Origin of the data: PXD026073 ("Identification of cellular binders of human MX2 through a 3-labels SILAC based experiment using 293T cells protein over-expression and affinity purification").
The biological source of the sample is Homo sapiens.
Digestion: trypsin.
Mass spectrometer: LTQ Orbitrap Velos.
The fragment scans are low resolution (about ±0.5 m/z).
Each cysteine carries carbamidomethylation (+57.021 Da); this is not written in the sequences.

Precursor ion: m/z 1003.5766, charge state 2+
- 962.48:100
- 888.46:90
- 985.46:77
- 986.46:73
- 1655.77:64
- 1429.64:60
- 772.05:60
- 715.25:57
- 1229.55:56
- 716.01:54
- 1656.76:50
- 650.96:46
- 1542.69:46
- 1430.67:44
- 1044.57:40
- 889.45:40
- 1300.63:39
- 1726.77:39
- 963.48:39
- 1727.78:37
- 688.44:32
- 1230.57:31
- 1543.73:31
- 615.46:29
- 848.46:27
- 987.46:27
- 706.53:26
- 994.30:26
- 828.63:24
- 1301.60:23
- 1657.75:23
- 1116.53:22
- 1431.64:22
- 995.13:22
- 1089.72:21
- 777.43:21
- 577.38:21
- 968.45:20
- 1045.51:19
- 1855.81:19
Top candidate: R[+6.0201]WLLLCNPGLAELIAEK[+4.0251], 0.99
Mods: a heavy SILAC label on R1 and a SILAC label on K17; Elemental formula: C85[13C]6H146[2H]4N24O24S; Cleavages seen: 12 of 16; Source protein: Glycogen phosphorylase, liver form (PYGL, P06737); Residues: 491-507; Protein's organism: Homo sapiens; Measured neutral mass: 2005.139 Da
Fragment ions:
mz,ion
577.38,y5
777.43,y7
1044.57,y10
1431.64,y13
688.44,b5
848.46,b6
962.48,b7
1116.53,b9
1229.55,b10
615.46,b10²⁺
1300.63,b11
1429.64,b12
715.25,b12²⁺
1542.69,b13
772.05,b13²⁺
1655.77,b14
828.63,b14²⁺
1726.77,b15
1855.81,b16
650.96,b11²⁺ or y12-H2O²⁺
994.30,precursor-H2O²⁺
963.48,b7 M+1
1045.51,y10 M+1
1230.57,b10 M+1
1301.60,b11 M+1
1430.67,b12 M+1
1543.73,b13 M+1
1656.76,b14 M+1
1727.78,b15 M+1